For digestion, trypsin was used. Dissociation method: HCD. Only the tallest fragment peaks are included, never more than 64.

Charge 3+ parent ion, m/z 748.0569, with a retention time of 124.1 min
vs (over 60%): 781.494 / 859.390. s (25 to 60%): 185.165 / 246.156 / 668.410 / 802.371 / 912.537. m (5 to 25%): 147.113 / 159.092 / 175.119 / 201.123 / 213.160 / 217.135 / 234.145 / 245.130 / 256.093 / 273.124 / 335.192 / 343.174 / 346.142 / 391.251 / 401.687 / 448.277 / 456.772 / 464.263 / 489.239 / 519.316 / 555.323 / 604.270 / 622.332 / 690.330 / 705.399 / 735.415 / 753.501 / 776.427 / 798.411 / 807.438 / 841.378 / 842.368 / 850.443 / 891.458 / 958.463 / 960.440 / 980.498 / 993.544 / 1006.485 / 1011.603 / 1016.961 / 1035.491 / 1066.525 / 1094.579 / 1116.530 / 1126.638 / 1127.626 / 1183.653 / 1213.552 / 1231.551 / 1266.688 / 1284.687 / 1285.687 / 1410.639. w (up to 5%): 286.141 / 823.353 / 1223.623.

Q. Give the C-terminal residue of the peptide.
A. Arginine, symbol R.

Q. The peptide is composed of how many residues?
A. Residues: 21.

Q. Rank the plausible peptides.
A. RADIVLLMVDGTVGPTDQDAR - high, 99%

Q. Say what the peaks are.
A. {"y1": 175.119, "internal IV-CO": 185.165, "internal TV": 201.123, "internal IV": 213.160, "internal LM": 245.130, "y2": 246.156, "b3": 343.174, "internal MVD": 346.142, "b7^2": 391.251, "y7^2": 401.687, "b8^2": 456.772, "y4": 489.239, "b5": 555.323, "y5": 604.270, "b6": 668.410, "a7": 753.501, "b7": 781.494, "y7": 802.371, "y8-H2O": 841.378, "y8-NH3": 842.368, "y8": 859.390, "b8": 912.537, "y9": 958.463, "b9": 1011.603, "y11": 1116.530, "b10": 1126.638, "b11": 1183.653, "y12-H2O": 1213.552, "y12": 1231.551, "b12-H2O": 1266.688}

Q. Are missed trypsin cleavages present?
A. Count: 1. Location: after R1.

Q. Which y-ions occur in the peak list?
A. y1, y2, y4, y5, y7, y8, y9, y11 and y12.

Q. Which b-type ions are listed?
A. b3, b5, b6, b7, b8, b9, b10 and b11.

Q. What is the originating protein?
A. GTPase Der (der, A0A1Z3N8K0, Bdellovibrio bacteriovorus), residues 262 to 282.